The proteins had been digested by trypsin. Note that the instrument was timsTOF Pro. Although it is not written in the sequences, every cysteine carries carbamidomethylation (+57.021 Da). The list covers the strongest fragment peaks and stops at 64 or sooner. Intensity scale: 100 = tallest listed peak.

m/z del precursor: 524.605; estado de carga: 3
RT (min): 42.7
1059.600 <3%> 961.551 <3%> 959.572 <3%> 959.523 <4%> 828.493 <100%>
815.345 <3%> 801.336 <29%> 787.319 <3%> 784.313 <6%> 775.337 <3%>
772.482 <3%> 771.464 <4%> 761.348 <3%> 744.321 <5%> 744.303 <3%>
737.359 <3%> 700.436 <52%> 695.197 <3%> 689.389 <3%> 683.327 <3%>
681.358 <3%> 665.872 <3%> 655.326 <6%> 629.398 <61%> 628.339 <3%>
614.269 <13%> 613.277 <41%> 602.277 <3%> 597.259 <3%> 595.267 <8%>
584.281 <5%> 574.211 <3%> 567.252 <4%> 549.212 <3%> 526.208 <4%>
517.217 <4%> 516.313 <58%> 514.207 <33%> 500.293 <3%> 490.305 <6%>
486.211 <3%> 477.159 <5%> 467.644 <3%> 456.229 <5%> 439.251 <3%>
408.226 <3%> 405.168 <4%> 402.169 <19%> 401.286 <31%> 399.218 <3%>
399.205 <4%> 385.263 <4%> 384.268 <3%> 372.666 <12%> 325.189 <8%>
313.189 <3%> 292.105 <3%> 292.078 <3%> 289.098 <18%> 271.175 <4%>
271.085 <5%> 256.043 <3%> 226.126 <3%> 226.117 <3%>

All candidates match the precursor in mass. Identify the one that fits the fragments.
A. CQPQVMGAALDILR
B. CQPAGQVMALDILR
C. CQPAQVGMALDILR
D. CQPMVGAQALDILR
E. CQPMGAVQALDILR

CQPQVMGAALDILR, option A. Matches among the b and y ions: 12 for A, 6 for B, 5 for C, 7 for D and 8 for E.

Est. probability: 99%
Explained peaks:
226.117,internal QP
271.085,b2-18
271.175,y2-17
289.098,b2
313.189,internal GAAL
325.189,internal PQV
401.286,y3
456.229,internal PQVM
486.211,a4
514.207,b4
516.313,y4
584.281,internal PQVMGA
595.267,b5-18
613.277,b5
629.398,y5
700.436,y6
744.321,b6
771.464,y7
784.313,b7-17
801.336,b7
828.493,y8
959.523,y9